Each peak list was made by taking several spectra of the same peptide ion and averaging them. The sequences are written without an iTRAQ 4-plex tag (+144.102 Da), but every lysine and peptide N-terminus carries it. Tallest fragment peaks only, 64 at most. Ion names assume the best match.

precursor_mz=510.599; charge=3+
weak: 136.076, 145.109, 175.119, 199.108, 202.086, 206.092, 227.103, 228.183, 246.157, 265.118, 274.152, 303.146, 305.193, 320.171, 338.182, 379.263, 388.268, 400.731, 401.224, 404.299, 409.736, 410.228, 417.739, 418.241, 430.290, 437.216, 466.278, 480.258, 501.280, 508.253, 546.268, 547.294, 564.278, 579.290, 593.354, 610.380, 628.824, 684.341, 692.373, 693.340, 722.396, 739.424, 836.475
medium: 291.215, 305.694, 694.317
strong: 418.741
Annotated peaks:
Y immonium 136.08
intact tag 145.11
int PE-CO 199.11
int PE 227.10
a1 246.16
b1 274.15
y1 291.22
y3 2+ 305.69
int YR 320.17
y5-H2O 2+ 409.74
y5-NH3 2+ 410.23
y5 2+ 418.74
y2-NH3 430.29
b2 437.22
a3 480.26
b3 508.25
int PEYR 546.27
y8 2+ 547.29
b4 579.29
y3-NH3 593.35
y3 610.38
y9 2+ 628.82
b5 694.32
y4-NH3 722.40
y4 739.42
y5 836.48
Putative IDs:
* EYAADPEYRK (prob. 99%)
Modified residues: only the fixed ones | Elemental formula: C63[13C]6H104N16[15N]2O21 | Calculated mass: 1528.7765 Da | Share of listed intensity explained: 84% | Bond coverage: 8 of 9 | Protein: Glycophorin-binding protein 130 (GBP130, Q8I6U8) | Protein's organism: Plasmodium falciparum | Stretches of unproven order: Y8-R9

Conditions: The sample was taken from Plasmodium falciparum. Method used for fragmentation: HCD.